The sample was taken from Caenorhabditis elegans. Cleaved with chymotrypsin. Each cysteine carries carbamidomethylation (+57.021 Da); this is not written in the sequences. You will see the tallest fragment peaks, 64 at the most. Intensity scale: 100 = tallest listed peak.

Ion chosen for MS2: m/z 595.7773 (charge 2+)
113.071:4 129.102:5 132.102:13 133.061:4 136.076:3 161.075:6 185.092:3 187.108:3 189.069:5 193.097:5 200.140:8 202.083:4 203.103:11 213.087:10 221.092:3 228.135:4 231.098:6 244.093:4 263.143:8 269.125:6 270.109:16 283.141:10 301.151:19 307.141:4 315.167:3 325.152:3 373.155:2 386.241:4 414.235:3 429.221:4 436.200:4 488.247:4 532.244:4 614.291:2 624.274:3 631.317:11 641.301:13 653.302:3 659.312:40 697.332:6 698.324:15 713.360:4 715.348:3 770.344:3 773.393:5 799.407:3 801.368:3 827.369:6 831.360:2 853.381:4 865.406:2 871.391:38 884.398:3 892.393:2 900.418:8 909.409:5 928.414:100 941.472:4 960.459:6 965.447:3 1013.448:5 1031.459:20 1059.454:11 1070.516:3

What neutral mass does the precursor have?
First m/z − 1.00728, then × 2: 1189.540 Da.

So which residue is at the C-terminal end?
L/I (leucine or isoleucine).

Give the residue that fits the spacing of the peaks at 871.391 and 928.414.
Gap of 57.023 observed, consistent with residue mass 57.021 for glycine (G).

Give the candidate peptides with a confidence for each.
1. TETRGNPDGML: 0.99

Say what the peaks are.
132.102,y1
161.075,internal GM-CO
189.069,internal GM
203.103,a2
213.087,b2-H2O
231.098,b2
263.143,y2
269.125,internal GNP
270.109,internal PDG
429.221,internal TRGN
436.200,b8(2+)
488.247,b4
532.244,y5
631.317,a6
641.301,b6-H2O
659.312,b6
853.381,b8-H2O
871.391,b8
900.418,a9
928.414,b9
960.459,y9
1031.459,a10
1059.454,b10

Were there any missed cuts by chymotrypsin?
No, none.

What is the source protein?
Brix domain-containing protein ZK795.3 (ZK795.3, O62518), residues 135 to 145.

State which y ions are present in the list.
y1, y2, y5 and y9.

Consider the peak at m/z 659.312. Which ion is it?
The identity of the m/z 659.312 peak is b6: the first 6 residues (TETRGN), charge 1+.